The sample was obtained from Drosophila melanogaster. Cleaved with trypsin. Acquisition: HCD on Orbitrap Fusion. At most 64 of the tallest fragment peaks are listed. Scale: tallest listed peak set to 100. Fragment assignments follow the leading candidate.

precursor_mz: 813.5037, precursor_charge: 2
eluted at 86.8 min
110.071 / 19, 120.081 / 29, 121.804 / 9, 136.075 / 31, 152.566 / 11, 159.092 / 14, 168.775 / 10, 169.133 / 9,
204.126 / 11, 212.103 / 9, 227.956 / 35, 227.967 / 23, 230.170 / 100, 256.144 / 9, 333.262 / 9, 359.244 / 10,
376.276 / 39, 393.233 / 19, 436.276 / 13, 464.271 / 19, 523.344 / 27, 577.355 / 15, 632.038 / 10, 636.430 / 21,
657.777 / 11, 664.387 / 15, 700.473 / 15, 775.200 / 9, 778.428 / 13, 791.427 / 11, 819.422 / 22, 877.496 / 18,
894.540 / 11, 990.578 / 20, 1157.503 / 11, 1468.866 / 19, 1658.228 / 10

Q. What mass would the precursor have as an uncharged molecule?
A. M = (m/z − 1.00728) × 2 = 1624.993 Da.

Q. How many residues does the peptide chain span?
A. 10 residues long.

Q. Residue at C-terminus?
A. K = lysine.

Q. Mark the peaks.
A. 376.276 [y1] | 523.344 [y2] | 636.430 [y3] | 393.233 [b1] | 464.271 [b2] | 577.355 [b3] | 664.387 [b4] | 778.428 [b5] | 877.496 [b6] | 990.578 [b7] | 436.276 [a2] | 120.081 [F immonium] | 136.075 [Y immonium] | 230.170 [intact tag]

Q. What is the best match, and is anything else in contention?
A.
1. [TMT6plex]-YALSNVILFK[TMT6plex] [secure]

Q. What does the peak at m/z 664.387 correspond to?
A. It is b4 at m/z 664.387: the first 4 residues (YALS), charge 1+.

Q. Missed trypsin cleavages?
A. It has none.

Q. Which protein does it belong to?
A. Lysosomal-trafficking regulator (mv, Q9W060), residues 1618 to 1627.